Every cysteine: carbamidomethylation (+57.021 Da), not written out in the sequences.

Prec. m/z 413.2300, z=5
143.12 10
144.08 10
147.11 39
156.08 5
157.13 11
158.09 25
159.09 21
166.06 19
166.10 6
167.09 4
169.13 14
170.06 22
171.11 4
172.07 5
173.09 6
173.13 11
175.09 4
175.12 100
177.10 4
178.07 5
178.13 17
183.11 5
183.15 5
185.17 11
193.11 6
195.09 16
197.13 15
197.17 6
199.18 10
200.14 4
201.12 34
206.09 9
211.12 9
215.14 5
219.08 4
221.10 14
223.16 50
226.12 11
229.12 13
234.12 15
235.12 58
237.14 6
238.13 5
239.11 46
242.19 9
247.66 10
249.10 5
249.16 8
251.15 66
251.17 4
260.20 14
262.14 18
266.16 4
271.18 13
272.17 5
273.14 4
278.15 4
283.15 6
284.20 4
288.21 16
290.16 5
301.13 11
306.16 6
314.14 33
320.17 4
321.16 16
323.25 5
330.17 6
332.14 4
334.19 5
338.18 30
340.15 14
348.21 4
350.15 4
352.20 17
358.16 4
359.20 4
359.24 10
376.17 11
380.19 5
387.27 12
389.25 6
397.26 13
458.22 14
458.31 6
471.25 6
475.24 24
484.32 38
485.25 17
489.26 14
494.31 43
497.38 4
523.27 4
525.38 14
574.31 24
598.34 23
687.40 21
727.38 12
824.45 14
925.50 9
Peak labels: y(1) 175.12, y(2) 338.18, y(3) 475.24, y(3)++ 238.13, y(4) 574.31, y(5) 687.40, y(6) 824.45, y(7) 925.50, b(2) 251.15, b(3) 352.20, b(4) 489.26, b(9)+++ 334.19, y(1)-NH3 158.09, y(2)-H2O 320.17, y(2)-NH3 321.16, y(3)-NH3 458.22, y(8)-NH3++ 523.27, a(2) 223.16, int LIG 284.20, int HTH-H2O 358.16, int HTH 376.17
Peptide: LHTHLIGN[Deamidated]IHTHLVHYR (favoured, 75%); or LHTHLIGNIHTHLVHYR isolated at M+1 (outside chance, 25%)
Deamidation and a 13C precursor both add about 1 Da.
Protein: Diamine oxidase [copper-containing] (AOC1, P19801); Observed mass: 2061.114 Da

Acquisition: The material is from Homo sapiens. The proteins were cleaved with trypsin. Fragmentation mode: HCD.